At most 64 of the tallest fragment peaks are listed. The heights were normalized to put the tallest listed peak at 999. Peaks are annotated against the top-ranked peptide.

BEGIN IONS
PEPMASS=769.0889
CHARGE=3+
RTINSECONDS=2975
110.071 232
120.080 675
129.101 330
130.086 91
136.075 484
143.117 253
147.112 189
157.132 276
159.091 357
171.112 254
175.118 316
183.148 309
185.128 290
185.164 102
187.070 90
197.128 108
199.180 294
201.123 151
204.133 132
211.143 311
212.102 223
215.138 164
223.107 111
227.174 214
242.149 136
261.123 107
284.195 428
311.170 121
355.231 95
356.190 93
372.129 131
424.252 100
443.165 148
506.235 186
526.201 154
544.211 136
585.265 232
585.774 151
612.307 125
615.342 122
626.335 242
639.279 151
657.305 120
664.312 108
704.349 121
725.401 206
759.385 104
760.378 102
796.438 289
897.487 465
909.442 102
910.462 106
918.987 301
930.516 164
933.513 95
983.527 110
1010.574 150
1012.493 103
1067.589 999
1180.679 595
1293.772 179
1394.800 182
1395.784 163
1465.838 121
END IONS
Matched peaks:
y1 +R	175.12
y5	626.34
y6 +V	725.40
y7 +A	796.44
y8 +T	897.49
y9 +L	1010.57
y10 +G	1067.59
y11 +I	1180.68
y12 +I	1293.77
y13 +T	1394.80
y14 +A	1465.84
y17++ +PNC[Carbamidomethyl]	918.99
b2 +GL	171.11
b3 +I	284.20
b4 +A	355.23
b10	1012.49
y17-NH3++	910.46
a2	143.12
IA-CO internal	157.13
IA internal	185.13
TI-H2O internal	197.13
LI-CO internal	199.18
SL internal	201.12
NP internal	212.10
TI internal	215.14
LI internal	227.17
PNC[Carbamidomethyl] internal	372.13
PNC[Carbamidomethyl]A internal	443.17
immonium H	110.07
Ranked matches: {"GLIANPNC[Carbamidomethyl]ATIIGLTAVNSLHR": "very strong, 99%"}
Mods: carbamidomethylation on C8
Formula: C99H169N31O30S
Precursor error: +3.3 ppm
Share of listed intensity explained: 55%
Bonds covered: 15 of 21
Measured neutral mass: 2304.245 Da

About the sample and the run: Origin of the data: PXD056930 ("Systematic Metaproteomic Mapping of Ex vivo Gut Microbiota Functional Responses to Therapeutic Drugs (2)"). Cleavage enzyme: trypsin. MS instrument: Orbitrap Exploris 480 | fragmentation: HCD.